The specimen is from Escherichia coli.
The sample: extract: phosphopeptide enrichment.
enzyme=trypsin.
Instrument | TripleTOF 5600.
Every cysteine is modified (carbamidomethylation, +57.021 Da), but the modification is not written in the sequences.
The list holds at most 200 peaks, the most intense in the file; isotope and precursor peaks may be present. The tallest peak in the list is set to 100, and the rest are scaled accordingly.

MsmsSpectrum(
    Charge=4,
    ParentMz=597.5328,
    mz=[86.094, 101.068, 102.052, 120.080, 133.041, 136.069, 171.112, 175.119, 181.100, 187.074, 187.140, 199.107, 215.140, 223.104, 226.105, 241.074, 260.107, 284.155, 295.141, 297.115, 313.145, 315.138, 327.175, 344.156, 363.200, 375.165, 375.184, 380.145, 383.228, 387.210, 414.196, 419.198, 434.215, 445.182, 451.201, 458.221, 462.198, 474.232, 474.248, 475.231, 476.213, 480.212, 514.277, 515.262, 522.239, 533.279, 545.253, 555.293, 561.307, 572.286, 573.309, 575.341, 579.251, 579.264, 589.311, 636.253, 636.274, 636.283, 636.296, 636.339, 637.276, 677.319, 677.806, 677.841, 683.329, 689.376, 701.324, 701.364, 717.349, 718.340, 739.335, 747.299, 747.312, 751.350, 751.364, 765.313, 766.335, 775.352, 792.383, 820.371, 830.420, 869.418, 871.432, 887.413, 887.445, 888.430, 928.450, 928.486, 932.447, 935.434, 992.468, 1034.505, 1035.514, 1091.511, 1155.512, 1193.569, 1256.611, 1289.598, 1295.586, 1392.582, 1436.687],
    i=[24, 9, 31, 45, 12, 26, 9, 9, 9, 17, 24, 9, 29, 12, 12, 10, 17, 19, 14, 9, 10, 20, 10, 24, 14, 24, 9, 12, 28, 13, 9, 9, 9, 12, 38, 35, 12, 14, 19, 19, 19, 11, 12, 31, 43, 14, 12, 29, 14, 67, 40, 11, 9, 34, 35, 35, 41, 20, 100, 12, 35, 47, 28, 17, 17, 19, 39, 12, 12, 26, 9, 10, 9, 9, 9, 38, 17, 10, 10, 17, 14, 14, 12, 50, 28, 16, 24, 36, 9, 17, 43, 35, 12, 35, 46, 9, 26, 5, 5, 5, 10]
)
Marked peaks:
y1 +R: 175.119
y3 +M(ox)E: 451.201
y3^2: 226.105
y4 +A: 522.239
y5 +G: 579.251
y6 +G: 636.274
y7 +E: 765.313
y9 +GL: 935.434
y10 +G: 992.468
y11 +Y: 1155.512
y13^2 +PT: 677.319
b2 +TL: 215.140
b3 +C: 375.165
b4 +V: 474.232
b5 +V: 573.309
b6 +Q: 701.364
b7 +E: 830.420
b8 +G: 887.413
b9 +F: 1034.505
y5-64: 515.262
y7-64: 701.324
y7-18: 747.312
y9-64: 871.432
y10-64: 928.450
y11-64: 1091.511
y14-64: 1436.687
b5-18: 555.293
b8-18: 869.418
int. VQEG: 414.196
int. QEGF: 462.198
int. PTYGG: 476.213
imm. L/I: 86.094
imm. F: 120.080
b9 M+1: 1035.514
Assignment: TLCVVQEGFPTYGGLEGGAM(ox)ER (very high, 99%)
Chemical formula: C102H159N27O35S2
Calculated mass: 2386.0933 Da
Protein: Tryptophanase (tnaA, Q8XB34)
Position in protein: 296-317
Species: Escherichia coli
Observed mass: 2386.102 Da
Order not shown by the fragments: T1-L2, P10-T11, G14-L15, M20-E21